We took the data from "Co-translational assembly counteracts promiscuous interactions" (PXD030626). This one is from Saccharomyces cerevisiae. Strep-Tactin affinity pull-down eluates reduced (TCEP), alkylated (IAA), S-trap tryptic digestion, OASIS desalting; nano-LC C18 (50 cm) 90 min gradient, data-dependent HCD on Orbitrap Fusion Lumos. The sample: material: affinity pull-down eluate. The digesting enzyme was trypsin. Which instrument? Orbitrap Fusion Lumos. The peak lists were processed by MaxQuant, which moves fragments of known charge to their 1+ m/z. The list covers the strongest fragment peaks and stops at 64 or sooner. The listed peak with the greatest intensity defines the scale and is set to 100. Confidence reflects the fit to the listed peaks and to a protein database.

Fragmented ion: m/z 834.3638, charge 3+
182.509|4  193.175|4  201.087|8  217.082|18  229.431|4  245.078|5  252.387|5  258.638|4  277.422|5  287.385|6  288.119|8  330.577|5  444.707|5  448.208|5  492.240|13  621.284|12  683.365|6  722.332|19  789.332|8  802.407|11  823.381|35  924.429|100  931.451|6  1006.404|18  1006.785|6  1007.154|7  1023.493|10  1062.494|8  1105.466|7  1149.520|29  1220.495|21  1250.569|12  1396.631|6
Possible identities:
1. DENTSDKDTVDSGNVTTTESTER [0.90]
Molecular formula: C96H157N29O49
Theoretical neutral mass: 2500.0685 Da
Backbone bonds with an ion: 10 of 22
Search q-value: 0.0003
Source protein: Transcription elongation factor SPT5 (SPT5, P27692)
Location: 32-54
Protein's organism: Saccharomyces cerevisiae
Residues whose order the peaks leave open: D1-E2, N3-T9, S12-N14, S20-R23
Assigned peaks: y4 at 492.240, y5 at 621.284, y6 at 722.332, y7 at 823.381, y8 at 924.429, y9 at 1023.493, y13 at 1396.631, b2 at 245.078, b9 at 1006.404, b10 at 1105.466, b11 at 1220.495, b15++ at 789.332, a2 at 217.082